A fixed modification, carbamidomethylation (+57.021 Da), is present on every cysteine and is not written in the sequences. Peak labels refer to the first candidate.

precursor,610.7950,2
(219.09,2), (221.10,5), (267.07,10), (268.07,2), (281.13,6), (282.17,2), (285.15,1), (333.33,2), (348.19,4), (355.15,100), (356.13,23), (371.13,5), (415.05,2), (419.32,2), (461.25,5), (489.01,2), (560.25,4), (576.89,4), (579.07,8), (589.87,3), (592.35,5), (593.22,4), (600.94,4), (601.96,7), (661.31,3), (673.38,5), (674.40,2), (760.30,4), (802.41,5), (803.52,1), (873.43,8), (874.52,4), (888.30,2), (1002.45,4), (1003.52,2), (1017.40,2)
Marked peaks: 219.09 = a(2) | 348.19 = a(3) | 461.25 = y(5) | 560.25 = b(5) | 601.96 = precursor-H2O^2+ | 661.31 = y(7) | 673.38 = b(6) | 674.40 = b(6) 13C | 760.30 = b(7) | 888.30 = b(9)
Top candidate: DMEPSLSGAVSK
Posterior probability: 0.90
Precursor mass error: -0.0 ppm
Share of listed intensity explained: 14%
Bonds covered: 4 of 11
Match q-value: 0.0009
Protein: Aldehyde oxidase 1 S homeolog precursor (aox1.S, Q6GMC5)
Organism: Xenopus laevis
Measured neutral mass: 1219.575 Da

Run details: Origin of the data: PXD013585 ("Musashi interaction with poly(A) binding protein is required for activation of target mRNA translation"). The biological source of the sample is Xenopus laevis. Recorded for this sample: material: oocytes; extract: glutathione pull-down, in-gel tryptic digest. Proteolysis: trypsin. What were the spectra measured on? LTQ Orbitrap Velos. Low-resolution MS/MS; allow 0.5 m/z on fragment masses.